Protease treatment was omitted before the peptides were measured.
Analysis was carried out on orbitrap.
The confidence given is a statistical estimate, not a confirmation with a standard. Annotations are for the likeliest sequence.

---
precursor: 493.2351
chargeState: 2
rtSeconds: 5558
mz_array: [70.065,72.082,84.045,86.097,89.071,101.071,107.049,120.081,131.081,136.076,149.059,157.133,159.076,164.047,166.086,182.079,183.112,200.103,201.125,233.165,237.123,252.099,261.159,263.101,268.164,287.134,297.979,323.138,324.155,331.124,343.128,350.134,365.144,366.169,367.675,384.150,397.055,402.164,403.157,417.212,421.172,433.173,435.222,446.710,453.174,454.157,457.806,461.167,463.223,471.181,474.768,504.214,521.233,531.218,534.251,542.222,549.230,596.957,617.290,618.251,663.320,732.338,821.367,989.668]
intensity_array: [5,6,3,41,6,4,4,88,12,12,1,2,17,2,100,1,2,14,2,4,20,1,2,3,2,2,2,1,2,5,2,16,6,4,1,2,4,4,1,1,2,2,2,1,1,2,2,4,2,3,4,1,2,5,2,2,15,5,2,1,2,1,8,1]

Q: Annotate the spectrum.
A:
- Q-NH3 immonium, 84.045
- L/I immonium, 86.097
- Q immonium, 101.071
- F immonium, 120.081
- internal SA-CO, 131.081
- internal SA, 159.076
- y1, 166.086
- internal IS-H2O, 183.112
- b2, 200.103
- internal IS, 201.125
- internal FI-CO, 233.165
- y2, 237.123
- internal FI, 261.159
- internal DF, 263.101
- b3, 287.134
- y3, 324.155
- internal QSD, 331.124
- internal SDF, 350.134
- b4-H2O, 384.150
- b4, 402.164
- a5, 521.233
- b5-H2O, 531.218
- b5, 549.230

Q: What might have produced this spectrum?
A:
* AQSDFISAF (99%)

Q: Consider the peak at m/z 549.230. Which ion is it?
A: Ion b5 is the peak at m/z 549.230: the first 5 residues (AQSDF), charge 1+.

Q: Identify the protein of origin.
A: Tetratricopeptide repeat protein 4 (TTC4, O95801), residues 286 to 294.